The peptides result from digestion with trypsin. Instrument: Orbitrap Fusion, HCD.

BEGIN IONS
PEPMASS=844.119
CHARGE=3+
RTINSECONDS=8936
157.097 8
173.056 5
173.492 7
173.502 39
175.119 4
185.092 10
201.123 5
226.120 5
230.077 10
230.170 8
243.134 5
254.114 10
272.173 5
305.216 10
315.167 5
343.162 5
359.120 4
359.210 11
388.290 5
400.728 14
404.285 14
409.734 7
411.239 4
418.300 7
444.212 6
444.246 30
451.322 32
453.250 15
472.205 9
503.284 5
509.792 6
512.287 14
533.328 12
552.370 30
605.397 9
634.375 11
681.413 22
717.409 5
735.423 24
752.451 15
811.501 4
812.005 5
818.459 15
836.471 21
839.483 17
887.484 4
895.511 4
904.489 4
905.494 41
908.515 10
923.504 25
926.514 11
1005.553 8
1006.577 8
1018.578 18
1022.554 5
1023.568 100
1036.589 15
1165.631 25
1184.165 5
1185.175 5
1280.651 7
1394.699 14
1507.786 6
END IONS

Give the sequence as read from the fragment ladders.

For precursor m/z 844.119 and charge 3+: neutral mass 2529.335 Da.

y series | from C-terminus | start H2O + H+ (19.018):
y1 451.322: +432.304 = K(+304.21)
y2 552.370: +101.048 = T
y3 681.413: +129.043 = E
y4 752.451: +71.038 = A
y5 839.483: +87.032 = S
y6 926.514: +87.031 = S
y7 1023.568: +97.054 = P
Last y ion to MH+: 1506.77 = a gap (residues unknown)

We read the b series from the N-terminus, starting from a proton (1.007):
b1 404.285: +403.278 = V with the terminal +304.21
b2 533.328: +129.043 = E
b3 634.375: +101.047 = T
b4 735.423: +101.048 = T
b5 836.471: +101.048 = T
b6 923.504: +87.033 = S
b7 1036.589: +113.085 = L/I
b8 1165.631: +129.042 = E
b9 1280.651: +115.020 = possibly D
b(n) 1394.699: +114.048 = possibly N, or G + G
b(n) 1507.786: +113.087 = L/I

Reading, N- to C-terminus: [+304.2071]-VETTTSLE<gap 115.020><gap 114.048>LPSSAETK[+304.2071] (unresolved stretches are given as masses). I and L are not distinguished.

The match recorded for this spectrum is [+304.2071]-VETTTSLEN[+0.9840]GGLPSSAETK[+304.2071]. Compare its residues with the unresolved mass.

N[+0.9840] weighs 115.027, for the gap of 115.020.
GG weighs 114.043, for the gap of 114.048.
Peptide mass: 2529.331 Da (calculated).

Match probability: 0.98
Annotated peaks: 157.097 -> int(PS-CO), 173.056 -> int(N[+0.9840]G), 185.092 -> int(PS), 201.123 -> int(SL), 230.077 -> int(N[+0.9840]GG), 243.134 -> int(LE), 305.216 -> whole tag, 343.162 -> int(N[+0.9840]GGL), 359.120 -> int(EN[+0.9840]GG), 404.285 -> b1, 411.239 -> y5-H2O^2, 451.322 -> y1, 472.205 -> int(PSSAE), 503.284 -> y7-H2O^2, 512.287 -> y7^2, 533.328 -> b2, 552.370 -> y2, 634.375 -> b3, 681.413 -> y3, 717.409 -> b4-H2O, 735.423 -> b4, 752.451 -> y4, 818.459 -> b5-H2O, 836.471 -> b5, 839.483 -> y5, 895.511 -> a6, 905.494 -> b6-H2O, 923.504 -> b6, 926.514 -> y6, 1005.553 -> y7-H2O, 1018.578 -> b7-H2O, 1023.568 -> y7, 1036.589 -> b7, 1165.631 -> b8, 1280.651 -> b9, 1394.699 -> b11, 1507.786 -> b12